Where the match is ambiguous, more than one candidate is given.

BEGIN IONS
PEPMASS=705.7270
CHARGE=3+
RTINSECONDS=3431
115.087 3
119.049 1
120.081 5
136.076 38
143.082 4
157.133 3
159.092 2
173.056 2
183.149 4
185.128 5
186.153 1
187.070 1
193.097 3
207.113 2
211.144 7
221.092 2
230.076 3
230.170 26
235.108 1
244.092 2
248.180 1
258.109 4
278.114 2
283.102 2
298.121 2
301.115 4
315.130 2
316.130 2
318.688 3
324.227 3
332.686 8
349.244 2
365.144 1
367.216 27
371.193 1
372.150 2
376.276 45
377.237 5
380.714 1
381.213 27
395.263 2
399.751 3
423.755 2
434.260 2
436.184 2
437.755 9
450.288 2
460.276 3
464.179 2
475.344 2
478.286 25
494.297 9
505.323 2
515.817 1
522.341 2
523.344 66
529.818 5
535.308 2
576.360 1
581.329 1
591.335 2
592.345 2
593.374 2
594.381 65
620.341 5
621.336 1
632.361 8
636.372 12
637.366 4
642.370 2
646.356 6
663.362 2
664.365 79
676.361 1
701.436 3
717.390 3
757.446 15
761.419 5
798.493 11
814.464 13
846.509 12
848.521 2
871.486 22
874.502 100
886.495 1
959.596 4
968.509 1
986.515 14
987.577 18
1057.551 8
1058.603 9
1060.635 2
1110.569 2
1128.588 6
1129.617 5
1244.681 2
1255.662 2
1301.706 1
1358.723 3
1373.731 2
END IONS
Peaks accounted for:
376.276: y(1)
523.344: y(2)
594.381: y(3)
757.446: y(4)
814.464: y(5)
871.486: y(6)
986.515: y(7)
1057.551: y(8)
1128.588: y(9)
621.336: y(10) 2+
377.237: b(1)
478.286: b(2)
664.365: b(3)
761.419: b(4)
874.502: b(5)
987.577: b(6)
1244.681: b(9)
1301.706: b(10)
1358.723: b(11)
968.509: y(7)-H2O
1110.569: y(9)-H2O
460.276: b(2)-H2O
646.356: b(3)-H2O
349.244: a(1)
450.288: a(2)
636.372: a(3)
846.509: a(5)
959.596: a(6)
115.087: int AA-CO
143.082: int AA
157.133: int IA-CO
173.056: int DG
183.149: int PL-CO
185.128: int IA
187.070: int AD
193.097: int GY-CO
207.113: int YA-CO
211.144: int PL
221.092: int GY
230.076: int DGG
235.108: int YA
244.092: int ADG
258.109: int AAD
278.114: int GGY
301.115: int ADGG
315.130: int AADG
324.227: int PLI
371.193: int IAAD
395.263: int PLIA
581.329: int PLIAAD
120.081: Imm-F
136.076: Imm-Y
159.092: Imm-W
230.170: tag ion
Candidates:
- (+229.16)-FTWPLIAADGGYAFK(+229.16) (99%)
Modified residues: a TMT 6/10/11-plex tag on the N-terminus and a TMT 6/10/11-plex tag on K15; Formula: C98[13C]8H153N19[15N]2O24; Calculated mass: 2114.1606 Da; Precursor mass error: -0.7 ppm; Explained intensity: 78%; Bonds covered: 14 of 14; Protein match: Maltose/maltodextrin-binding periplasmic protein (malE, P0AEX9); Protein's organism: Escherichia coli

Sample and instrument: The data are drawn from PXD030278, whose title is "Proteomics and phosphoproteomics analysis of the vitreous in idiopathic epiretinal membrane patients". The sample was prepared from Homo sapiens. Sample details: material: vitreous humor. Digested with trypsin. These are HCD spectra acquired on Orbitrap Exploris 480.